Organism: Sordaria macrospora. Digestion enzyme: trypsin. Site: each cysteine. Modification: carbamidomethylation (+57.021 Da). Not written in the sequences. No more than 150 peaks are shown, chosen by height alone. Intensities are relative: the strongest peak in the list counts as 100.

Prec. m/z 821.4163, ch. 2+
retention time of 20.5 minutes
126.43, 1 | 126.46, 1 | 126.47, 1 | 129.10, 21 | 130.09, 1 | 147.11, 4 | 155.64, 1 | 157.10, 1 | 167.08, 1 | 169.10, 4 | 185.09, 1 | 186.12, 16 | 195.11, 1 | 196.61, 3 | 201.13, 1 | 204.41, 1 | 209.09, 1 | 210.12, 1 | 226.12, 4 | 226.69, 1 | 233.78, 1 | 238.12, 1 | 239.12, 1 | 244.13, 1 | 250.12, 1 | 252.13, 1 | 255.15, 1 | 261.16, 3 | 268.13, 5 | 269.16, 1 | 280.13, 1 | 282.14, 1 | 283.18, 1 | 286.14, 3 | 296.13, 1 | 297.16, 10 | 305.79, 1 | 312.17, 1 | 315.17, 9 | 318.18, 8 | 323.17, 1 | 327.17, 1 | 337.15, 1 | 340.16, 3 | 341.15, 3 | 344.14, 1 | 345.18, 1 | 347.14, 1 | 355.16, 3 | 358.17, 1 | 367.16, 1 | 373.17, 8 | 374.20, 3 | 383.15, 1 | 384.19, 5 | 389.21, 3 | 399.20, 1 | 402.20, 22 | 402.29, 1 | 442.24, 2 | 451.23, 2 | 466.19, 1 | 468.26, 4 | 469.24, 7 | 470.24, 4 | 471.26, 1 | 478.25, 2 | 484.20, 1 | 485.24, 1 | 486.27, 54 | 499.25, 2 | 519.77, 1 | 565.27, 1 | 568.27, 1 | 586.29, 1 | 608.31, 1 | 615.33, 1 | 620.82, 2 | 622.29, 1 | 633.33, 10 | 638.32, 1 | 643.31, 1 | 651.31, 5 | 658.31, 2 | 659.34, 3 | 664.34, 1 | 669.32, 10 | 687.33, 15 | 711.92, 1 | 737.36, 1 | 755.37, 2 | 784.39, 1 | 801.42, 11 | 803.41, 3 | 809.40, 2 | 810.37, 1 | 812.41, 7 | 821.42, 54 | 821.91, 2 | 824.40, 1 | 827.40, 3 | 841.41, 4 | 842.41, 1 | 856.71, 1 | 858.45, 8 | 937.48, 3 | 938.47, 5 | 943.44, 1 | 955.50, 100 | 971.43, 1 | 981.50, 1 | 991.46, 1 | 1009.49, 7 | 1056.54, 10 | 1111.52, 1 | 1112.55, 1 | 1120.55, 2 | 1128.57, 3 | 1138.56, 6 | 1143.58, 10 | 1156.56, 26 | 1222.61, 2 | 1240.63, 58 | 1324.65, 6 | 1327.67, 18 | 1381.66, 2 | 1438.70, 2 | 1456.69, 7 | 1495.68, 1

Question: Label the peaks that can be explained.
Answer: 129.10 y1-H2O | 130.09 y1-NH3 | 147.11 y1 | 157.10 internal SP-CO | 167.08 internal SP-H2O | 169.10 b2-NH3 | 185.09 internal SP | 186.12 b2 | 226.12 internal GPA | 244.13 y2-NH3 | 252.13 internal PGP | 261.16 y2 | 268.13 internal PST-H2O | 286.14 internal PST | 297.16 b3-H2O | 315.17 b3 | 318.18 y3 | 323.17 internal PGPA | 327.17 internal KES-H2O | 340.16 internal PAGN | 345.18 internal KES | 373.17 internal SPST | 374.20 a4 | 384.19 b4-H2O | 389.21 y4 | 402.20 b4 | 469.24 y5-NH3 | 470.24 internal PGPAF | 471.26 a5 | 478.25 y10^2 | 486.27 y5 | 499.25 b5 | 519.77 y11-H2O^2 | 568.27 b6-H2O | 586.29 b6 | 620.82 y13^2 | 633.33 y6 | 659.34 a7 | 664.34 y14^2 | 669.32 b7-H2O | 687.33 b7 | 784.39 b8 | 801.42 y8 | 812.41 prec-H2O^2 | 821.42 prec^2 | 841.41 b9 | 842.41 b9 13C | 858.45 y9 | 938.47 b10 | 955.50 y10 | 981.50 a11 | 1009.49 b11 | 1056.54 y11 | 1128.57 a12 | 1138.56 b12-H2O | 1143.58 y12 | 1156.56 b12 | 1222.61 y13-H2O | 1240.63 y13 | 1324.65 b14 | 1327.67 y14 | 1381.66 b15 | 1438.70 y15-H2O | 1456.69 y15

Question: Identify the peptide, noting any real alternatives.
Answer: GKESPSTPGPAFPAGNK 0.99

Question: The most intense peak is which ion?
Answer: m/z: 955.50 | Ion: y10 | Description: the last 10 residues (PGPAFPAGNK), charge 1+

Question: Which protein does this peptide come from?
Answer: Methyltransferase (SMACR_09737, A0A8S8ZEK7), residues 20 to 36.